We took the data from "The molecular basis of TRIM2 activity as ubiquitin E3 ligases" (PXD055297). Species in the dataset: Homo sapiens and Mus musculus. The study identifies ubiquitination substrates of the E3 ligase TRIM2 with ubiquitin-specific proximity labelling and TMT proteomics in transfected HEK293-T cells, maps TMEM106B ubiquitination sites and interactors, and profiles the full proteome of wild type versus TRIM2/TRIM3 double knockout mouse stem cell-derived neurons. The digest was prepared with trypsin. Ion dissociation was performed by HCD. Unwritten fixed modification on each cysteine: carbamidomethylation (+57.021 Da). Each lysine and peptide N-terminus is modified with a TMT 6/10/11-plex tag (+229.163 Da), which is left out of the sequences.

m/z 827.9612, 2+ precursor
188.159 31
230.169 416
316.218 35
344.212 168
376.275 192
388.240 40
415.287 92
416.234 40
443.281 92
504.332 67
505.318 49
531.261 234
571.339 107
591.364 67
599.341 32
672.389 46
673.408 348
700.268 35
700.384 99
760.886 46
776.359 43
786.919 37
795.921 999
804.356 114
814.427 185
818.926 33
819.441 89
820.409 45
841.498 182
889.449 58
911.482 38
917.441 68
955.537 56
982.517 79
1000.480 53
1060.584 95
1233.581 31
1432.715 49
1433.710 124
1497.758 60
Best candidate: NVQENPAPAEK
Match probability: 99%
Other contenders: none found
PTMs: only the fixed ones
Molecular formula: C66[13C]8H121N17[15N]2O23
Error: -0.8 ppm
Intensity explained: 49%
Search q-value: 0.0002
Protein match: Zinc phosphodiesterase ELAC protein 2 (Elac2, Q80Y81)
Neutral mass: 1653.908 Da
Residues the ladder does not order: P8-A9
Peak assignments: 230.169 intact tag, 316.218 a1, 344.212 b1, 376.275 y1, 415.287 a2, 443.281 b2, 505.318 y2, 571.339 b3, 672.389 a4, 673.408 y4, 700.384 b4, 814.427 b5, 819.441 p-NH3++, 841.498 y6, 911.482 b6, 955.537 y7, 982.517 b7